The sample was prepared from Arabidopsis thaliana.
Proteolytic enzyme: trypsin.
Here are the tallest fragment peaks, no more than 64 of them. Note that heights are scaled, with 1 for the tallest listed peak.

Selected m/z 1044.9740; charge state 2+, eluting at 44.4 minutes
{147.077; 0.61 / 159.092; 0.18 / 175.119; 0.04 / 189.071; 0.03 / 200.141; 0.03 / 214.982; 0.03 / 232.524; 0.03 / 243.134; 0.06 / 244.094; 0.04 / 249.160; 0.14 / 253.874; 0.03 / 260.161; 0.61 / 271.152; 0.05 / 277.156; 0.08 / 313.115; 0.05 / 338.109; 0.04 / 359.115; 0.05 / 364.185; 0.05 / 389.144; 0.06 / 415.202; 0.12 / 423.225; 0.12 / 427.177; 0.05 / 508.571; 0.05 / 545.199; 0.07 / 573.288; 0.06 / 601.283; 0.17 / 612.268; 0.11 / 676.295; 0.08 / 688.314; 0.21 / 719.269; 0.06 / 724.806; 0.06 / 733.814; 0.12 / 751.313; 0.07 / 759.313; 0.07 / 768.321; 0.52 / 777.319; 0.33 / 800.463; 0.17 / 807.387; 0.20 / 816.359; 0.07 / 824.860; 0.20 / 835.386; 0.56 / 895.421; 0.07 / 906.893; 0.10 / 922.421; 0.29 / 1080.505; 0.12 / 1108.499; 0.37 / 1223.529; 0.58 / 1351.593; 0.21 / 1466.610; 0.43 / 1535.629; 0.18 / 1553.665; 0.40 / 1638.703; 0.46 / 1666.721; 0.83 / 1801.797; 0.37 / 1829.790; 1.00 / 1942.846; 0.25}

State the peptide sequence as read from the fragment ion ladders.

The uncharged mass of the precursor at m/z 1044.9740 (2+) is 2087.933 Da.

y ladder from the C-terminus, baseline water + proton = 19.018:
y1 147.077: +128.059 = Q
y2 260.161: +113.084 = L/I
y3 423.225: +163.064 = Y
The gap from the last y ion to the whole peptide (MH+) is 1665.72, which corresponds to a gap that this step does not resolve

b series (read from the N-terminus; start 1.007, a proton):
b2 271.152: +270.145 = possibly N + R
b4 415.202: +144.050 = possibly G + S
b5 601.283: +186.081 = W
b6 688.314: +87.031 = S
b7 835.386: +147.072 = F
b8 922.421: +87.035 = S
b9 1108.499: +186.078 = W
b10 1223.529: +115.030 = D
b11 1351.593: +128.064 = Q
b12 1466.610: +115.017 = D
b14 1666.721: +200.111 = possibly L/I + S, or T + V
b15 1829.790: +163.069 = Y
From the last b ion to the whole peptide (MH+, less water): 241.14 = possibly L/I + Q

Result: [270.145][144.050]WSFSWDQD[200.111]YLQ, incomplete where a mass is shown. L = Leu or Ile.

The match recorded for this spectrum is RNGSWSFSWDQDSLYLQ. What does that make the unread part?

270.145: RN, 270.144 by calculation
144.050: GS, 144.053 by calculation
200.111: SL, 200.116 by calculation
The whole peptide comes to 2087.934 Da, against 2087.933 measured.

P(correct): 99%
Marked peaks: {"1829.790": "b15", "1666.721": "b14", "147.077": "y1", "260.161": "y2", "1223.529": "b10", "835.386": "b7", "768.321": "b13-H2O++", "1466.610": "b12", "1553.665": "b13", "1108.499": "b9", "1801.797": "y15-NH3", "777.319": "b13++", "922.421": "b8", "1942.846": "b16", "1351.593": "b11", "688.314": "b6", "807.387": "a7", "824.860": "b14-H2O++", "1535.629": "b13-H2O", "159.092": "immonium W", "601.283": "b5", "249.160": "int LY-CO", "733.814": "b12++", "423.225": "y3", "1080.505": "a9", "415.202": "b4", "612.268": "b10++", "906.893": "b15-NH3++", "676.295": "b11++", "277.156": "int LY", "545.199": "int WDQD", "243.134": "y2-NH3", "724.806": "b12-H2O++", "573.288": "a5", "389.144": "int SWD", "364.185": "int SLY", "271.152": "b2", "244.094": "int DQ"}